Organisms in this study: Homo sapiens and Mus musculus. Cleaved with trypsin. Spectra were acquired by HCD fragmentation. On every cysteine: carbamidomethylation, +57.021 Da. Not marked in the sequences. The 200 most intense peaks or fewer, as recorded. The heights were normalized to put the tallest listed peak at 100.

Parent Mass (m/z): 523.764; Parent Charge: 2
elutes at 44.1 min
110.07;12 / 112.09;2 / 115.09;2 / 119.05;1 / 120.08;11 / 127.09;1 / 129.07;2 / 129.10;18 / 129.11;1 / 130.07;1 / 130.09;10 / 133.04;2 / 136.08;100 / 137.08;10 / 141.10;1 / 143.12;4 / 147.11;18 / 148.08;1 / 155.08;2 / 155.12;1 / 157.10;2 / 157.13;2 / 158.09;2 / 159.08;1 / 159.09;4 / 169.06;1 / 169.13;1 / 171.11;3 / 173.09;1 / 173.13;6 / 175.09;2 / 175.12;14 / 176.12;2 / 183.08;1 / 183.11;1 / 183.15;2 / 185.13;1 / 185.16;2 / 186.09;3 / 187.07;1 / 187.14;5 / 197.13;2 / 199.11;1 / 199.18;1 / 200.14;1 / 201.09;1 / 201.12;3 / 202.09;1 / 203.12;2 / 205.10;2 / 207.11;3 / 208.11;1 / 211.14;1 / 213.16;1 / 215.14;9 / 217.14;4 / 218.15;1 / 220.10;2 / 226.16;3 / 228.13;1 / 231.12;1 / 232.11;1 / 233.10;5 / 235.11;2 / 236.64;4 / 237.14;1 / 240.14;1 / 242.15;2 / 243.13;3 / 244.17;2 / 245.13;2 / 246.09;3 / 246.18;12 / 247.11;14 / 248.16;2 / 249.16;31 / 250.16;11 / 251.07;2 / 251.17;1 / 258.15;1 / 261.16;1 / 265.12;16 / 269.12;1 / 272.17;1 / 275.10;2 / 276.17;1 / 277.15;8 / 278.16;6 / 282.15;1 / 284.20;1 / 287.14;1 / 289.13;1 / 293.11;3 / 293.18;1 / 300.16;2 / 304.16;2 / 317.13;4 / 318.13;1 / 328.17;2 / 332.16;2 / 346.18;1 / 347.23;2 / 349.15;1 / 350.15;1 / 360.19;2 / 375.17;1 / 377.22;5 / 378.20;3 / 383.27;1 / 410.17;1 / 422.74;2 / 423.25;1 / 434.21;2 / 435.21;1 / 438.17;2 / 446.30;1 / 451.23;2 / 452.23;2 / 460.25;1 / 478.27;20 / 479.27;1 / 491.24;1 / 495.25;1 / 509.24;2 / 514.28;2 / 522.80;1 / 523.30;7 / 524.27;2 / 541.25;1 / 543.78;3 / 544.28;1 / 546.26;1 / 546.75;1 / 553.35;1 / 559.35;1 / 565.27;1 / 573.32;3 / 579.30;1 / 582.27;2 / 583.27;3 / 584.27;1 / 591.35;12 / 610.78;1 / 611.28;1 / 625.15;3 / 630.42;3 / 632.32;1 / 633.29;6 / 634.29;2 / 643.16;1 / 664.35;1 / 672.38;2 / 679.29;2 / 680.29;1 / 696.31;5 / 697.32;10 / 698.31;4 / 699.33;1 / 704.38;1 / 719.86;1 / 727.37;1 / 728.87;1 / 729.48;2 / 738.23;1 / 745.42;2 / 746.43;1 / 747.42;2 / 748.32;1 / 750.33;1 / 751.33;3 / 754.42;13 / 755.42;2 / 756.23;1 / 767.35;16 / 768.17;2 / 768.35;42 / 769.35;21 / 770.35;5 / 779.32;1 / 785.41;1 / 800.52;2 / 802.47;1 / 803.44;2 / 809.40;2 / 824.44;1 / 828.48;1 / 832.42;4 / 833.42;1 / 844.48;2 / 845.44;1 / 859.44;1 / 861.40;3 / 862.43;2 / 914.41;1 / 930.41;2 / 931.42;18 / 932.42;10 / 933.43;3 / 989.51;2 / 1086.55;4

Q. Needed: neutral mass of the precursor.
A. By the relation M = (m/z − 1.00728) × 2, M is 1045.513 Da.

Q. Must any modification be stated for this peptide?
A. No reportable modification.

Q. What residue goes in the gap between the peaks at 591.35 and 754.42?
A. Between the peaks lies a gap of 163.07, matching tyrosine (Y), for which the residue mass is 163.06.

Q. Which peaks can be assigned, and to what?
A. y1 +K 147.11, y2 +V 246.18, y3 +M 377.22, y4 +T 478.27, y5 +I 591.35, y6 +Y 754.42, b2 +EY 293.11, y1-H2O 129.10, y1-NH3 130.09, y3-NH3 360.19, b2-H2O 275.10, b3-H2O 438.17, a2 265.12, internal ITM-H2O 328.17, internal TMV 332.16, internal ITM 346.18, internal YIT 378.20, internal YITM 509.24, imm. Y 136.08, imm. Y+i 137.08, y4+i 479.27, y6+i 755.42

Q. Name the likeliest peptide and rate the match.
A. EYYITMVK - near certain, 99%
Probably co-isolated: LYANMFER (2+, m/z 522.25): y1 175.12, b2 277.15, y2 304.16, y3 451.23, y4 582.27, y5 696.31, y6 767.35, y7 930.41